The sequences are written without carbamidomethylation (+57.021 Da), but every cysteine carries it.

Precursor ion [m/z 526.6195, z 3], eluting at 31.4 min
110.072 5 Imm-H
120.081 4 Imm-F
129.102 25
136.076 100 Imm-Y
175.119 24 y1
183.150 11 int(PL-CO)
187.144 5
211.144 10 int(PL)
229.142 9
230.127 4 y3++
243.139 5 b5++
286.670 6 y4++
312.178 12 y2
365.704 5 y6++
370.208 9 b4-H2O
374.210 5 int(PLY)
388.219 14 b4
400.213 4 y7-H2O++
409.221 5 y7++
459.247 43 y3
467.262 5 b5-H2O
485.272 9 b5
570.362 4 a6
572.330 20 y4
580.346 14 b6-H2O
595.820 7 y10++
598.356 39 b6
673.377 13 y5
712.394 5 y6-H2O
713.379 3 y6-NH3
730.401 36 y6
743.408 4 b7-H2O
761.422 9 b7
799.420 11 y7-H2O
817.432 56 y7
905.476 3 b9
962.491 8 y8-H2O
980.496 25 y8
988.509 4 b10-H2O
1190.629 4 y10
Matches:
1) KTGTPLYSGTIFHR | 0.99
Mods: none | Explained intensity: 93% | Cleavages seen: 10 of 13 | Protein match: Peptidyl-prolyl cis-trans isomerase (fkpA, Q0RB00) | Position in protein: 51-64 | Organism: Frankia alni | Residues whose order the peaks leave open: K1-T4

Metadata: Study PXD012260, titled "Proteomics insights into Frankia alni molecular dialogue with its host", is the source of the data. The analysed material came from Frankia alni ACN14a. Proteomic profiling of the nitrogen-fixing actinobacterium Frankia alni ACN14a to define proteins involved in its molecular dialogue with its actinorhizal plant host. Experimental condition: strain: ACN14a. The protease used was trypsin. Which instrument? Q Exactive.